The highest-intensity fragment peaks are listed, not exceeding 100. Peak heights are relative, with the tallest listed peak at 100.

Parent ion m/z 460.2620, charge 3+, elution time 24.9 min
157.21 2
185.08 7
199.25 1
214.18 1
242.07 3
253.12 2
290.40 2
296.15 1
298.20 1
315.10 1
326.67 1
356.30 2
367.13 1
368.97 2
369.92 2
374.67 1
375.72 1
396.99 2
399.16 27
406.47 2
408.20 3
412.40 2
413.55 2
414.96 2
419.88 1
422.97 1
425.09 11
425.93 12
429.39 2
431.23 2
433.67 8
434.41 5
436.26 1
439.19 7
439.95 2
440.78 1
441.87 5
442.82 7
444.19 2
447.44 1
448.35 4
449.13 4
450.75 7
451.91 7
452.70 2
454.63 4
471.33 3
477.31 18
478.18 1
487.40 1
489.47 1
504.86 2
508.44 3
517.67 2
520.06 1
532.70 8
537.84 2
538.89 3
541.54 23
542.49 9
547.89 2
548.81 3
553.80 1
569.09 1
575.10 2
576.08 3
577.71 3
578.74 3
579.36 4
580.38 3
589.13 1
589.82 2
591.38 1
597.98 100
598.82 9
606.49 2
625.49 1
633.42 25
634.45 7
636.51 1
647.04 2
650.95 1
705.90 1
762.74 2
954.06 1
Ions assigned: {"579.36": "y4", "477.31": "y8++", "541.54": "y9++ +Q", "597.98": "y10++ +L", "399.16": "y10+++", "633.42": "y11++ +A", "185.08": "b2 +IA", "538.89": "b10++", "408.20": "b4-H2O"}
Top candidate: IALQGSTEIYKR
Confidence in the match: 99%
Also possible: none close
Elemental formula: C61H103N17O19
Precursor error: +1.9 ppm
Share of listed intensity explained: 49%
Neutral mass: 1377.764 Da

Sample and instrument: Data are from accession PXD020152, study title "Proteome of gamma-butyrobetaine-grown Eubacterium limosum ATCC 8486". Sample from Eubacterium limosum. Sample details: strain: ATCC 8486; genome: CP019962.1; material: cells; treatment: gamma-butyrobetaine as growth substrate; dose: 50 mM; medium: defined anaerobic low salt medium. The protease used was trypsin. The data come from Orbitrap Fusion. Expect fragment mass errors of up to 0.5 m/z.